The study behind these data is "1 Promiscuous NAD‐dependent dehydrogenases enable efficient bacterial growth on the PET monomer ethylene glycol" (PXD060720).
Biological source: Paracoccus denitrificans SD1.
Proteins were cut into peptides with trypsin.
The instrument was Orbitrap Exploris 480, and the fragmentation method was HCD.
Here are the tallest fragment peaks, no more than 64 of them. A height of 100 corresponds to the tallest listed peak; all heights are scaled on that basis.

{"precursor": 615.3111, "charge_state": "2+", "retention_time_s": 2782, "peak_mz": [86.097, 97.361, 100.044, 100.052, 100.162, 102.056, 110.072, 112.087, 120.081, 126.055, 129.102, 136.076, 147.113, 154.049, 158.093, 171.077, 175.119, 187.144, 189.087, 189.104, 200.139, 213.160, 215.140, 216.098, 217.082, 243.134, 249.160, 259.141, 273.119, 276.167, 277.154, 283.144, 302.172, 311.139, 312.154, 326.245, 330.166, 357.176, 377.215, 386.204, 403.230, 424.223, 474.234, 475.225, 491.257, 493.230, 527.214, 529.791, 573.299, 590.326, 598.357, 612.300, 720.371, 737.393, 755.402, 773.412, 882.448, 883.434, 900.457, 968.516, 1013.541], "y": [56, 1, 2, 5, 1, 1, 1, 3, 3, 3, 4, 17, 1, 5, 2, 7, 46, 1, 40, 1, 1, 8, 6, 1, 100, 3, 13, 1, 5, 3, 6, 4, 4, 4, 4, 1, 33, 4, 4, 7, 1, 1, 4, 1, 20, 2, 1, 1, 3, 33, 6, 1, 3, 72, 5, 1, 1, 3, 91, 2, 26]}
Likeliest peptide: SEIYFVNTTR (0.99)
Elemental formula: C55H84N14O18
Monoisotopic mass: 1228.6088 Da
Mass error: -0.9 ppm
Share of listed intensity explained: 89%
Bond coverage: 8 of 9
Protein's organism: Paracoccus denitrificans
Residues the ladder does not order: S1-E2
Peak annotations:
86.097 Imm-L/I
102.056 Imm-E
112.087 Imm-R-NH3
120.081 Imm-F
136.076 Imm-Y
158.093 y1-NH3+
175.119 y1+
189.087 a2+
215.140 int. EI-CO
216.098 int. NT
217.082 b2+
243.134 int. EI
249.160 int. IY-CO
259.141 y2-NH3+
276.167 y2+
277.154 int. IY
283.144 int. YF-CO
302.172 a3+
311.139 int. YF
312.154 b3-H2O+
330.166 b3+
377.215 y3+
424.223 int. IYF
474.234 y4-NH3+
491.257 y4+
493.230 b4+
573.299 y5-NH3+
590.326 y5+
720.371 y6-NH3+
737.393 y6+
882.448 y7-H2O+
883.434 y7-NH3+
900.457 y7+
1013.541 y8+